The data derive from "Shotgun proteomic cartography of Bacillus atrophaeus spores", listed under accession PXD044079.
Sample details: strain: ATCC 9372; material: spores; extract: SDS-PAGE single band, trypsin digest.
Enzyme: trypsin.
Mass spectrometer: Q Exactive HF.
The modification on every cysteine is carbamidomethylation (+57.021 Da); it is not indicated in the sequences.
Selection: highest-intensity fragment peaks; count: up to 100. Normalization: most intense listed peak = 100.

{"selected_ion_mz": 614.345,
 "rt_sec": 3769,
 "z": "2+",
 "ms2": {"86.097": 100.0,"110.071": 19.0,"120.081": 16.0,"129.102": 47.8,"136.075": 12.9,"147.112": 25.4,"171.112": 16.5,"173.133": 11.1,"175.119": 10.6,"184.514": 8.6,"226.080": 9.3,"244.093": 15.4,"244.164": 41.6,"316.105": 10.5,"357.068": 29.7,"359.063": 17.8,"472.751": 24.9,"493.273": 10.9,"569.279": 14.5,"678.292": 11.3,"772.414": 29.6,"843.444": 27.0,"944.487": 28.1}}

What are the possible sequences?
LGITAAAHFAAGK
Confidence: confident

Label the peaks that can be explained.
m/z 147.112: y1
m/z 493.273: y5
m/z 772.414: y8
m/z 843.444: y9
m/z 944.487: y10
m/z 472.751: y10(2+)
m/z 171.112: b2
m/z 129.102: y1-18
m/z 86.097: L/I immonium
m/z 110.071: H immonium
m/z 120.081: F immonium

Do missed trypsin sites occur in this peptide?
There are none.

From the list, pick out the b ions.
b2.